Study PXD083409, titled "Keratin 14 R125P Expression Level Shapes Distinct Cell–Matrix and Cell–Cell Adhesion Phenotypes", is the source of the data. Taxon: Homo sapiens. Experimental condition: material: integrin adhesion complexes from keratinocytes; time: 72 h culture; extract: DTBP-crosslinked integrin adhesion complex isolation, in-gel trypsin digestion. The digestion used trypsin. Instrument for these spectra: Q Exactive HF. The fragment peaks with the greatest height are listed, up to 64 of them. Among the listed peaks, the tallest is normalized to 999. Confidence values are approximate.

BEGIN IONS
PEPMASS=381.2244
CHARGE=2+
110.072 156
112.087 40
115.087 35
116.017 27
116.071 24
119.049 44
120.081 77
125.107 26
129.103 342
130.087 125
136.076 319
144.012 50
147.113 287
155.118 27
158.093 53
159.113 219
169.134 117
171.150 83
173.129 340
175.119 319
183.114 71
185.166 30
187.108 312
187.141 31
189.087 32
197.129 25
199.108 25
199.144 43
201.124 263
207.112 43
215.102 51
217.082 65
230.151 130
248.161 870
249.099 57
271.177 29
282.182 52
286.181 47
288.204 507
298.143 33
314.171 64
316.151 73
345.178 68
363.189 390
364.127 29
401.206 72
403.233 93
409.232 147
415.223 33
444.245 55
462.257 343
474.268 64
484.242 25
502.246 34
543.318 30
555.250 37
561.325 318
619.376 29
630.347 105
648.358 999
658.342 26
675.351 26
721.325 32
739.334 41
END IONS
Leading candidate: ISVVDTK (prob. 0.99)
Modifications: none
Elemental formula: C33H60N8O12
Calculated monoisotopic mass: 760.4331 Da
Error: +1.5 ppm
Intensity explained: 69%
Bonds covered: 6 of 6
Protein: Isoform 3 of Dystonin (DST, Q03001-3)
Protein positions: 2339-2345
Species: Homo sapiens
Ions assigned: y1 147.113 | y2 248.161 | y3 363.189 | y4 462.257 | y5 561.325 | y6 648.358 | b2 201.124 | y1-H2O 129.103 | y1-NH3 130.087 | y2-H2O 230.151 | y3-H2O 345.178 | y4-H2O 444.245 | y5-H2O 543.318 | y6-H2O 630.347 | b2-H2O 183.114 | b3-H2O 282.182 | a2 173.129 | internal SV-CO 159.113 | internal VV-CO 171.150 | internal SV 187.108 | internal DT-CO 189.087 | internal VV 199.144 | internal VD 215.102 | internal DT 217.082 | internal VDT-H2O 298.143 | internal VVD 314.171 | internal VDT 316.151 | internal SVVD 401.206 | internal VVDT 415.223